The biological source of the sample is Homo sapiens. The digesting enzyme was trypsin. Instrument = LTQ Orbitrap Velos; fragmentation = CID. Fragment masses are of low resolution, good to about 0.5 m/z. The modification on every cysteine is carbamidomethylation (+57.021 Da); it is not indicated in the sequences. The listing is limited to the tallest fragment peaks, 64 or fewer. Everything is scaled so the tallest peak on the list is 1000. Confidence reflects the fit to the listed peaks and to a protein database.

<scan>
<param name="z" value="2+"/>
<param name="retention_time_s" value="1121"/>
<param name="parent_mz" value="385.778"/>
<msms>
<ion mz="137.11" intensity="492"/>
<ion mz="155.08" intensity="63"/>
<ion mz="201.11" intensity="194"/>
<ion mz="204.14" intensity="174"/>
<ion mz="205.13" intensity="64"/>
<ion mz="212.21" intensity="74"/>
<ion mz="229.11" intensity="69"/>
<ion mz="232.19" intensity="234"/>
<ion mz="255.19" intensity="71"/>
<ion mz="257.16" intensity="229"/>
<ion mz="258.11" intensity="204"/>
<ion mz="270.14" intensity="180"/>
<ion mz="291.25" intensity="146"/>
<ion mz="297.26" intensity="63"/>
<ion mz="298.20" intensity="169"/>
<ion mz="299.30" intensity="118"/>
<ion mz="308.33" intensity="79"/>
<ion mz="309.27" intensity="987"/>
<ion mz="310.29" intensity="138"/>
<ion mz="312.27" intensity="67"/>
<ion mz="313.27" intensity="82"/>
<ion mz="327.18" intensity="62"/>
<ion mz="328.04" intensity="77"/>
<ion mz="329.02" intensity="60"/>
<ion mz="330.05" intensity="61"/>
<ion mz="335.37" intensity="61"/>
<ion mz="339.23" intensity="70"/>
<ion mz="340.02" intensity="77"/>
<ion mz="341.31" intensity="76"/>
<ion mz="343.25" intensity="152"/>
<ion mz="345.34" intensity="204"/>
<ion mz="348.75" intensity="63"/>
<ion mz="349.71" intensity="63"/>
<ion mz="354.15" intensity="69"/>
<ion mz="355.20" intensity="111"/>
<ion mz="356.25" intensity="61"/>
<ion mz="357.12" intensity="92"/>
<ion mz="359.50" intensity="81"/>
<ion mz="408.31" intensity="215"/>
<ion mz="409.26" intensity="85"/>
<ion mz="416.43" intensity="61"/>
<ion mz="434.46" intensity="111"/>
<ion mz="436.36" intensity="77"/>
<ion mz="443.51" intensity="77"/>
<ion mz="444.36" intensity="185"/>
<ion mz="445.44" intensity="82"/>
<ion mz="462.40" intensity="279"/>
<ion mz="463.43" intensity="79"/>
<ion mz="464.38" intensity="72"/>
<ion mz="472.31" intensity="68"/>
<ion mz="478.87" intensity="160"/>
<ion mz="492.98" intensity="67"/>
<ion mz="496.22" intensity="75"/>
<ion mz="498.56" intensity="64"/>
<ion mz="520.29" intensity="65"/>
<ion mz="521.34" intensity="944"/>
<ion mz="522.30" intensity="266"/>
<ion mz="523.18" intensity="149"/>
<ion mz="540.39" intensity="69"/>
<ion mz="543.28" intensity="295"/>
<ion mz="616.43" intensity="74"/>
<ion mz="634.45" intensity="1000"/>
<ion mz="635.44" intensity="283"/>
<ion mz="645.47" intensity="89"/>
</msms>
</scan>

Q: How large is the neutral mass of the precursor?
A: By the relation M = (m/z − 1.00728) × 2, M is 769.541 Da.

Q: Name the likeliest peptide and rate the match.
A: K(+8)LLVPGK(+8) (firm, 99%)

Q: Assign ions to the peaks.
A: y1-H2O 137.11; y1 155.08; y2 212.21; b2-H2O 232.19; y3-H2O 291.25; y3 309.27; a3 335.37; b3-H2O 345.34; y4 408.31; b4-H2O 444.36; b4 462.40; b4 isotope 463.43; y5 521.34; y5 isotope 522.30; b6 616.43; y6 634.45; y6 isotope 635.44